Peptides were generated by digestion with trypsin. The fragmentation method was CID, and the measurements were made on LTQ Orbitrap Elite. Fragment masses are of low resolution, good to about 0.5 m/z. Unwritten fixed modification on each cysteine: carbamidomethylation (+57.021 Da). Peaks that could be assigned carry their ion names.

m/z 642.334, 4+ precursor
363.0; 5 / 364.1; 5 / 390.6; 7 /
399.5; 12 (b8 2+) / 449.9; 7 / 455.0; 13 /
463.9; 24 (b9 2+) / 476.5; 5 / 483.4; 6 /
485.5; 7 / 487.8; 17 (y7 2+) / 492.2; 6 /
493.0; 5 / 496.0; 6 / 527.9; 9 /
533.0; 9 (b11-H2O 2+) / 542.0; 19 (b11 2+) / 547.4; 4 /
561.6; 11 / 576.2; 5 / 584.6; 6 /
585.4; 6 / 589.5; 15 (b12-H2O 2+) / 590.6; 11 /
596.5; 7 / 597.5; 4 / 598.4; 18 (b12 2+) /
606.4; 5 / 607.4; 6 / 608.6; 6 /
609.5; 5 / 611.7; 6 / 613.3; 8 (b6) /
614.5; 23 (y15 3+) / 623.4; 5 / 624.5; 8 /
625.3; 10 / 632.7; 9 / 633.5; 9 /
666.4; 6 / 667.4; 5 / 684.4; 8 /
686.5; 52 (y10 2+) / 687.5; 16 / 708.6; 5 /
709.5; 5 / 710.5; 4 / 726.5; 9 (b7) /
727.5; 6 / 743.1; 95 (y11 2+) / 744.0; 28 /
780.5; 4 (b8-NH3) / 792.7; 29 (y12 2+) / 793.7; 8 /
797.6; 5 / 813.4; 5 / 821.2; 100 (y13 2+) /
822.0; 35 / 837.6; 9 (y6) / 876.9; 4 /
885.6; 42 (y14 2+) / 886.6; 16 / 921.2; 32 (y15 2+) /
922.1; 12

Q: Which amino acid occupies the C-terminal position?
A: Lysine, K.

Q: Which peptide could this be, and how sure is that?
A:
* QKIATAIAEGVISYFHWFDNQK 99%

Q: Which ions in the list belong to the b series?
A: b6, b7, b8, b9, b11 and b12.

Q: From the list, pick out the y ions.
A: y6, y7, y10, y11, y12, y13, y14 and y15.

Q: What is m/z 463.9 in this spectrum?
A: Ion: b9 2+. m/z: 463.9. Corresponds to the first 9 residues (QKIATAIAE), charge 2+.